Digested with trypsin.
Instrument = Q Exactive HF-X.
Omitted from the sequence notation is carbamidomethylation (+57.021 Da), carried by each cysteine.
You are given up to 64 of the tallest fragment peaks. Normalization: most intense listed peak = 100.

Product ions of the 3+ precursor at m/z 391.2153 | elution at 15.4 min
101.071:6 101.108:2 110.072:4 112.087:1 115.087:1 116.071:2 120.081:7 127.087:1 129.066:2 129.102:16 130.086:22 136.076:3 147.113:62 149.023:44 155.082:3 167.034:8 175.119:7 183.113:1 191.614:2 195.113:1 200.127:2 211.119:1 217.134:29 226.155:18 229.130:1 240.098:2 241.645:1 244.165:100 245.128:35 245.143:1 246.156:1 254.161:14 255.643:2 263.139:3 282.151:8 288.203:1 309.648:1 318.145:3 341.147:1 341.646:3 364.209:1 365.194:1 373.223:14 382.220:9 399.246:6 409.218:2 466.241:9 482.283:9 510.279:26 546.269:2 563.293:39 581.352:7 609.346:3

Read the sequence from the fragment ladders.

The neutral mass calculated from the precursor m/z 391.2153 and charge 3+ is 1170.624 Da.

y ions in order from the C-terminus, measured from water plus a proton (19.018):
y1 175.119: +156.101 = R
y2 246.156: +71.037 = A
y3 409.218: +163.062 = Y
y4 466.241: +57.023 = G
y5 563.293: +97.052 = P
Gap from the last y ion to MH+: 608.34 = residues left unassigned

Stepping through the b ions from the N-terminus, beginning from a proton (1.007):
b2 254.161: +253.154 = a gap (could be P + R, in either order)
b3 382.220: +128.059 = Q
b4 510.279: +128.059 = Q
b5 609.346: +99.067 = V

Sequence with mass gaps: (253.154 Da)QQVPGYAR.

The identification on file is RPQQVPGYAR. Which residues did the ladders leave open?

Gap 253.154 -> RP (253.154)
Calculated mass 1170.626 Da; observed 1170.624 Da.

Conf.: very strong, 99%
Peak annotations: imm Q = 101.071; imm R-NH3 = 112.087; imm Y = 136.076; y_1 = 175.119; b_3++ = 191.614; y_2-NH3 = 229.130; y_2 = 246.156; b_2 = 254.161; b_4++ = 255.643; y_5++ = 282.151; internal PGY = 318.145; b_3-H2O = 364.209; b_3-NH3 = 365.194; b_3 = 382.220; y_3 = 409.218; y_4 = 466.241; a_4 = 482.283; b_4 = 510.279; y_5-NH3 = 546.269; y_5 = 563.293; a_5 = 581.352; b_5 = 609.346